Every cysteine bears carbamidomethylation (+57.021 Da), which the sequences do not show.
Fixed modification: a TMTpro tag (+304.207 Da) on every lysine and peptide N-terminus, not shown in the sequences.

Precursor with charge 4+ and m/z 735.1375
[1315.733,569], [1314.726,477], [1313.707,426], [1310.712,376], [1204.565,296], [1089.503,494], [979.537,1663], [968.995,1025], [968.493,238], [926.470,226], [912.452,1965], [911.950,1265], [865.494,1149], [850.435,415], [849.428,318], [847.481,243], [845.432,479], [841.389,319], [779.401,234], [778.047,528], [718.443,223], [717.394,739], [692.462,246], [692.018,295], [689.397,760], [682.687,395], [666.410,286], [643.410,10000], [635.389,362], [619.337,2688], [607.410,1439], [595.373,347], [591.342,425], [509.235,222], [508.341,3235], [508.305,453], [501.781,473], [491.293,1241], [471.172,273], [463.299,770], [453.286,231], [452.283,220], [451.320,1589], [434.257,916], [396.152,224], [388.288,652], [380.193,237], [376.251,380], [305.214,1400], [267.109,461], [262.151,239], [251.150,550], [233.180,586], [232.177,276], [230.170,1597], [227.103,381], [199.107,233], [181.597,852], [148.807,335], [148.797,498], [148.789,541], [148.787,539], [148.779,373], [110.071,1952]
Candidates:
1. EGQPEEDGKEDLHEEVGK | 99%
Formula: C107[13C]21H204N26[15N]6O45
Error: +0.8 ppm
Intensity explained: 40%
Bond coverage: 10 of 17
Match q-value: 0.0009
Taxon: Mus musculus
Identified fragments:
y2: 508.341
b3: 619.337
b11²⁺ isotope: 912.452
imm H: 110.071
y1: 451.320
y3: 607.410
whole tag: 305.214
b11²⁺: 911.950
y5: 865.494
b1: 434.257
b7: 1089.503
b5: 845.432
y6²⁺: 501.781
a3: 591.342
internal PEED: 471.172
y5-H2O: 847.481
b12²⁺: 968.493
internal LHE: 380.193
internal HEE: 396.152
y4-H2O: 718.443
internal LHEE: 509.235

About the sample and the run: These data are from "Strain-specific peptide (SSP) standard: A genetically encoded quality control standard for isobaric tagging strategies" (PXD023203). Sample organism: Mus musculus. Sample details: material: liver; mixed channels: liver from 8 mouse strains (129S1/SvImJ, A/J, C57BL/6J, CAST/EiJ, NOD/ShiLtJ, NZO/HlLtJ, PWK/PhJ, WSB/EiJ). The proteins were cleaved with trypsin. Acquisition details: instrument Orbitrap Eclipse, fragmentation HCD.